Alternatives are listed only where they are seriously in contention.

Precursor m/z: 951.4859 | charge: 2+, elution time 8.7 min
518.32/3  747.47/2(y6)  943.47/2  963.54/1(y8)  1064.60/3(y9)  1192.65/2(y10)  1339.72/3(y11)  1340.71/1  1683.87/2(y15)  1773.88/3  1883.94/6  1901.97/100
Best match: MSASSVFQTTDTKSKRK
Probability correct: 90%
Modified residues: none | Precursor mass error: -5.5 ppm | Intensity explained: 10% | Bond coverage: 6 of 16 | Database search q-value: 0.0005 | Protein match: Short coiled-coil protein (Scoc, Q78YZ6) | Precursor neutral mass: 1900.957 Da | Residues whose order the peaks leave open: M1-S2, A3-V6, T10-D11, T12-K17

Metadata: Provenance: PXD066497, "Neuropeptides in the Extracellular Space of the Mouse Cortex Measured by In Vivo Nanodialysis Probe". Source organism: Mus musculus. Enzyme field: none; sample not digested. Note that the instrument was timsTOF Pro.